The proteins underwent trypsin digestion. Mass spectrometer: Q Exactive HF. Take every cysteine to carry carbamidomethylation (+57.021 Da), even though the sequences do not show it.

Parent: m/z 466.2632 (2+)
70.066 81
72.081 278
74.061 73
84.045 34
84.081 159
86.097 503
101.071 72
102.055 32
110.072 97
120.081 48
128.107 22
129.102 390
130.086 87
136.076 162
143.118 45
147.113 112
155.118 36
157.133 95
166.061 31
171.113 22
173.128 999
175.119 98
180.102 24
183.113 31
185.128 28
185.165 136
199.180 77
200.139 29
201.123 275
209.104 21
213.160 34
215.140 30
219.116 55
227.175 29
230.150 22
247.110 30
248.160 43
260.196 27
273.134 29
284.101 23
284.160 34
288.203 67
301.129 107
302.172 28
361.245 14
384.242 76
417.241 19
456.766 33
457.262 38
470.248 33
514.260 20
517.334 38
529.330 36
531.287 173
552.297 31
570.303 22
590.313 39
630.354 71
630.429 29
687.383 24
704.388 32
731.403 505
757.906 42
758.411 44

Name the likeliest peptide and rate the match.
TVTVNELR
Chance of being right: 99%

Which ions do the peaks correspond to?
- 72.081: V immonium
- 74.061: a1
- 84.045: E-H2O immonium
- 86.097: L/I immonium
- 102.055: E immonium
- 173.128: a2
- 175.119: y1
- 183.113: b2-H2O
- 201.123: b2
- 284.160: b3-H2O
- 288.203: y2
- 302.172: b3
- 417.241: y3
- 457.262: p-H2O^2
- 514.260: y4-NH3
- 531.287: y4
- 630.354: y5
- 731.403: y6

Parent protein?
glutamate synthase (NADH) (A0A7M7QRP9), residues 1796 to 1803; number of other genes with the same peptide: 2.